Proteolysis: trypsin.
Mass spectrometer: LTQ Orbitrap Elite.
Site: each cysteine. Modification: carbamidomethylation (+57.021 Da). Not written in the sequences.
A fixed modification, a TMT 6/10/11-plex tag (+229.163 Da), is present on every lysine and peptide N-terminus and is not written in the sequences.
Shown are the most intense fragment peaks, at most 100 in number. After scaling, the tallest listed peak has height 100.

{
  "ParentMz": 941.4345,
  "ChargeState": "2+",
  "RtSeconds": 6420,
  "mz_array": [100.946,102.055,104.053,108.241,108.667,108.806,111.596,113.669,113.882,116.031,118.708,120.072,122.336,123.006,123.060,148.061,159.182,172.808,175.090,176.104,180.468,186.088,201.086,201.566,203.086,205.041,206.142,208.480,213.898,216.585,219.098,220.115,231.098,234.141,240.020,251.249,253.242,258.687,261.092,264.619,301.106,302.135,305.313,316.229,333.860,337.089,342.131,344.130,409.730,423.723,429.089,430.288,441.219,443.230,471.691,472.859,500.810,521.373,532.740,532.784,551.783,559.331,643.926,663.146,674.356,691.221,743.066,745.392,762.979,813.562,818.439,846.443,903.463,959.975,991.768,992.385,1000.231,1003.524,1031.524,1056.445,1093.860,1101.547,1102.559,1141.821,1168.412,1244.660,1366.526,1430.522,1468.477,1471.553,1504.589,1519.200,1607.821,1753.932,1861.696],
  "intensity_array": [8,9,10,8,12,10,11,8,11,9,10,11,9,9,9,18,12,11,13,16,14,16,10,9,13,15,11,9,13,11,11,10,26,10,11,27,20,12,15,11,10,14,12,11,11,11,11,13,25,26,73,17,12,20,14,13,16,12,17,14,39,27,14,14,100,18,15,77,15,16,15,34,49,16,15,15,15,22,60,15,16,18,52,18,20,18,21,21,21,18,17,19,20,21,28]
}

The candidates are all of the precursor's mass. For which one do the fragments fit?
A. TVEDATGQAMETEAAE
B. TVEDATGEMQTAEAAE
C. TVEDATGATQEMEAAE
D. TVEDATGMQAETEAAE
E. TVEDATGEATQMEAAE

A, peptide TVEDATGQAMETEAAE.

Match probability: 0.99
Ions assigned: [(102.055, "imm E"), (104.053, "imm M"), (148.061, "y1"), (201.086, "y2-H2O"), (219.098, "y2"), (302.135, "int TEA"), (430.288, "b2"), (559.331, "b3"), (674.356, "b4"), (745.392, "b5"), (846.443, "b6"), (903.463, "b7"), (1003.524, "a8"), (1031.524, "b8"), (1102.559, "b9")]